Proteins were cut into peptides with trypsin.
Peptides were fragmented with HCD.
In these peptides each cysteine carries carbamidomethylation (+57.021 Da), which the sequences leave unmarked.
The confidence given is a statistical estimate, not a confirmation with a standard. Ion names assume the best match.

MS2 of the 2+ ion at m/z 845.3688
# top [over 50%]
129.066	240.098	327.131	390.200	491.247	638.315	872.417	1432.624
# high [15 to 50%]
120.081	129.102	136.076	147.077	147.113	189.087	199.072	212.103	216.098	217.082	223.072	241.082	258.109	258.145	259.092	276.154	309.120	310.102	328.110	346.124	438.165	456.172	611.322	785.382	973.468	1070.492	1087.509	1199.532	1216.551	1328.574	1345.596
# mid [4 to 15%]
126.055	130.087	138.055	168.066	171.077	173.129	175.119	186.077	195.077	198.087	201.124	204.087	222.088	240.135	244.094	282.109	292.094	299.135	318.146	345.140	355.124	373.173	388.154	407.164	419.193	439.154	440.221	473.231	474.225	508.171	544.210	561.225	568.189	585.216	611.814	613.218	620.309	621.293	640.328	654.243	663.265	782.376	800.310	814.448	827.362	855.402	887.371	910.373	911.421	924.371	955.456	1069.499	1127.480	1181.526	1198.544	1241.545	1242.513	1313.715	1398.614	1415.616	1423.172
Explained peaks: [(147.11, "y1 +K"), (276.15, "y2 +E"), (390.20, "y3 +N"), (491.25, "y4 +T"), (638.32, "y5 +F"), (785.38, "y6 +F"), (872.42, "y7 +S"), (973.47, "y8 +T"), (1087.51, "y9 +N"), (1216.55, "y10 +E"), (1345.60, "y11 +E"), (1432.62, "y12 +S"), (258.11, "b2 +EQ"), (345.14, "b3 +S"), (129.10, "y1-H2O"), (130.09, "y1-NH3"), (258.15, "y2-H2O"), (373.17, "y3-NH3"), (473.23, "y4-H2O"), (474.23, "y4-NH3"), (620.31, "y5-H2O"), (621.29, "y5-NH3"), (955.46, "y8-H2O"), (1069.50, "y9-H2O"), (1070.49, "y9-NH3"), (1198.54, "y10-H2O"), (1199.53, "y10-NH3"), (1328.57, "y11-NH3"), (1415.62, "y12-NH3"), (240.10, "b2-H2O"), (241.08, "b2-NH3"), (327.13, "b3-H2O"), (328.11, "b3-NH3"), (456.17, "b4-H2O"), (585.22, "b5-H2O"), (800.31, "b7-H2O"), (171.08, "internal TS-H2O"), (189.09, "internal TS"), (198.09, "internal QS-H2O"), (199.07, "internal SE-H2O"), (216.10, "internal QS"), (217.08, "internal SE"), (244.09, "internal EN"), (259.09, "internal EE"), (346.12, "internal SEE"), (120.08, "imm(F)")]
Candidate: EQSEENTSFFTNEK (prob. 0.99)
Mods: none
Elemental formula: C71H104N18O30
Matched intensity: 68%
Cleavages seen: 12 of 13
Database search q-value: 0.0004
Measured neutral mass: 1688.723 Da
Residues the ladder does not order: E1-Q2